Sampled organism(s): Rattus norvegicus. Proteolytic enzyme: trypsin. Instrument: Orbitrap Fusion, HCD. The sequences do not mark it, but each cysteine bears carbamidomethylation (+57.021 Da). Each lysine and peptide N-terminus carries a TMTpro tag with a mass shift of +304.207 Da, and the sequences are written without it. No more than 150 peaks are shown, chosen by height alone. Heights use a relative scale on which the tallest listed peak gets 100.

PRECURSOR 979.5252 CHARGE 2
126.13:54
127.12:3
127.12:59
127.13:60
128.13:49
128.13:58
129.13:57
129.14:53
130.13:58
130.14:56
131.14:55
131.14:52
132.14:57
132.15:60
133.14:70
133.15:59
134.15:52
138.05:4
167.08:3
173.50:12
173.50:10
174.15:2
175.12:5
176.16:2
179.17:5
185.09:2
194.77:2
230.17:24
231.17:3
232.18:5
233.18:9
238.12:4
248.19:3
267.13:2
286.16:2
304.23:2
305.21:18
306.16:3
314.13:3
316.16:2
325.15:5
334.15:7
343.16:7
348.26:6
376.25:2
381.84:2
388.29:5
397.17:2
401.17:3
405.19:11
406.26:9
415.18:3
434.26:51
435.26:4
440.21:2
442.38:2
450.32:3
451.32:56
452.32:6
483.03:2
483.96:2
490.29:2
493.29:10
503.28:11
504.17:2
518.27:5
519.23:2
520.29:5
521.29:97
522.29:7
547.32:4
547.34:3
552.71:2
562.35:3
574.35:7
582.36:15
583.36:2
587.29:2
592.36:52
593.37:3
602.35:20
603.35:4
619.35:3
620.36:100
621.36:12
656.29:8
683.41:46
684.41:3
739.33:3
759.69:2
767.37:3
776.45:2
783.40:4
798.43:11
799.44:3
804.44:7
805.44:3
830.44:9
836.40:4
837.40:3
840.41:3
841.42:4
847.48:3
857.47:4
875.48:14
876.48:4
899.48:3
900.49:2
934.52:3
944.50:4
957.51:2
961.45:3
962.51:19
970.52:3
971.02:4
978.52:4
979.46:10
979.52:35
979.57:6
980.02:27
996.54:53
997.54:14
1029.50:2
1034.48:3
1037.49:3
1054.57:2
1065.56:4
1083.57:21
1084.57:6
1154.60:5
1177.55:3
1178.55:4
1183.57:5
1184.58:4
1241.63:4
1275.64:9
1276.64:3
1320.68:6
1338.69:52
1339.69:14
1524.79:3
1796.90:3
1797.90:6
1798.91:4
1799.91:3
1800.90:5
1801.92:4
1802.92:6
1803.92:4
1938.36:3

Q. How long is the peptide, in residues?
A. Residues: 13.

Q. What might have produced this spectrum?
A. ESVPSASPTDTMK (0.99)

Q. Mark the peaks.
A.
- 620.36: b3
- 521.29: b2
- 133.14: reporter
- 127.13: reporter
- 132.15: reporter
- 127.12: reporter
- 133.15: reporter
- 130.13: reporter
- 128.13: reporter
- 129.13: reporter
- 132.14: reporter
- 451.32: y1
- 130.14: reporter
- 131.14: reporter
- 126.13: reporter
- 129.14: reporter
- 996.54: y6
- 131.14: reporter
- 592.36: a3
- 134.15: reporter
- 1338.69: y10
- 434.26: b1
- 128.13: reporter
- 683.41: y3
- 979.52: precursor^2
- 980.02: precursor^2 iso1
- 1083.57: y7
- 602.35: b3-H2O
- 962.51: b7
- 305.21: tag ion
- 582.36: y2
- 875.48: b6
- 997.54: y6 iso1
- 1339.69: y10 iso1
- 621.36: b3 iso1
- 798.43: y4
- 503.28: b2-H2O
- 493.29: a2
- 406.26: a1
- 1275.64: b10
- 804.44: b5
- 522.29: b2 iso1
- 343.16: int(PSAS)
- 1320.68: y10-H2O
- 1084.57: y7 iso1
- 452.32: y1 iso1
- 1154.60: y8
- 1065.56: y7-H2O
- 1241.63: y9
- 971.02: precursor-NH3^2
- 876.48: b6 iso1
- 857.47: b6-H2O
- 603.35: b3-H2O iso1
- 944.50: b7-H2O
- 435.26: b1 iso1
- 415.18: int(PTDT)
- 899.48: y5
- 684.41: y3 iso1
- 127.12: reporter
- 314.13: int(PTD)
- 970.52: precursor-H2O^2
- 593.37: a3 iso1
- 799.44: y4 iso1
- 401.17: int(SPTD)
- 1276.64: b10 iso1
- 805.44: b5 iso1
- 934.52: a7
- 847.48: a6
- 1524.79: y12
- 167.08: int(PS-H2O)
- 440.21: int(PSASP)
- 776.45: a5
- 900.49: y5 iso1
- 185.09: int(PS)
- 583.36: y2 iso1